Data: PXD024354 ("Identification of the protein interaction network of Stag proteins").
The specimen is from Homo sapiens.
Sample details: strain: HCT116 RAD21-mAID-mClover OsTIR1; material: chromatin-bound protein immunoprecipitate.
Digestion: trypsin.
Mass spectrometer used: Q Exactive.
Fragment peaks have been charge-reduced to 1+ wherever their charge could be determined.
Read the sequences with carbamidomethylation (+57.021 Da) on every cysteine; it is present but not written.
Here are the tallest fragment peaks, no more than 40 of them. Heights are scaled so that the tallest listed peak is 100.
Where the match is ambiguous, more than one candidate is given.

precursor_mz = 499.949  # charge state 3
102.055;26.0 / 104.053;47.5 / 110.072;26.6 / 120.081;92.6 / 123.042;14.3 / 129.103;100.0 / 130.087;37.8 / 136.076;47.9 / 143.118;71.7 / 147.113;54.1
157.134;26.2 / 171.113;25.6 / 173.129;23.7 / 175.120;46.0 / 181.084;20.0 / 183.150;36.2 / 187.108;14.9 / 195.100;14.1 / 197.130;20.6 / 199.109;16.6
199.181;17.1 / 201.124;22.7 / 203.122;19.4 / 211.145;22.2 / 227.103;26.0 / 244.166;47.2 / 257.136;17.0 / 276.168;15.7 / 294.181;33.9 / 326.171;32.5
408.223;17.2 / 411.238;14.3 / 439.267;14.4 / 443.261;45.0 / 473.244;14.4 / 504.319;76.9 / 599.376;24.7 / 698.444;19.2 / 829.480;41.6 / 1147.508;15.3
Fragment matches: 147.113 is y1 | 294.181 is y2 | 504.319 is y4 | 829.480 is y7 | 443.261 is b4 | 129.103 is y1-H2O | 130.087 is y1-NH3 | 276.168 is y2-H2O | 326.171 is int PID | 102.055 is imm(E) | 120.081 is imm(F)
Matches:
1. KNSIPEPIDPLFK (0.90)
Chemical formula: C70H112N16O20; Cleavages seen: 5 of 12; Residues whose order the peaks leave open: K1-I4, P5-E6, P7-D9, P10-L11